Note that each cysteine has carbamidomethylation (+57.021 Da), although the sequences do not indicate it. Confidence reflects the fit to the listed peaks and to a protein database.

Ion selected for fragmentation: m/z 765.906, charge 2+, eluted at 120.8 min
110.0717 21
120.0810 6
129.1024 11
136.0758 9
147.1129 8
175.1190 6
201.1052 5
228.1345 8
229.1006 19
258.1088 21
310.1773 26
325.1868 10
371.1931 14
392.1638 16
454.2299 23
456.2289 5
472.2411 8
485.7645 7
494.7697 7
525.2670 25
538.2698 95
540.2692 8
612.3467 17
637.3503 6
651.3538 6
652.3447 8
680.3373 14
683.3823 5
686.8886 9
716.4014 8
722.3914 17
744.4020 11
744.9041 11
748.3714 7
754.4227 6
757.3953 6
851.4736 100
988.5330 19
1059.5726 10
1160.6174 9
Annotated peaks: 175.1190: y1 +R, 612.3467: y6, 683.3823: y7 +A, 754.4227: y8 +A, 851.4736: y9 +P, 988.5330: y10 +H, 494.7697: y10²⁺, 1059.5726: y11 +A, 1160.6174: y12 +T, 637.3503: y13²⁺ +L, 686.8886: y14²⁺ +V, 258.1088: b2 +[+43.0058]-DV, 371.1931: b3 +L, 472.2411: b4 +T, 680.3373: b6 +AH, 485.7645: y10-H2O²⁺, 454.2299: b4-H2O, 525.2670: b5-H2O, 652.3447: a6, 757.3953: prec-NH3²⁺, 110.0717: immonium H
Suggested sequence: [+43.0058]-DVLTAHPAAPGPVSR
Match probability: 0.99
Modifications: carbamylation on the N-terminus
Molecular formula: C66H107N21O21
Calculated mass: 1529.7950 Da
Intensity explained: 55%
Bonds covered: 10 of 14
Residues whose order the peaks leave open: P10-S14

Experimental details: The sample is from Homo sapiens. The sample: material: cell line; strain: SNU119. enzyme=trypsin. The fragments were produced by HCD.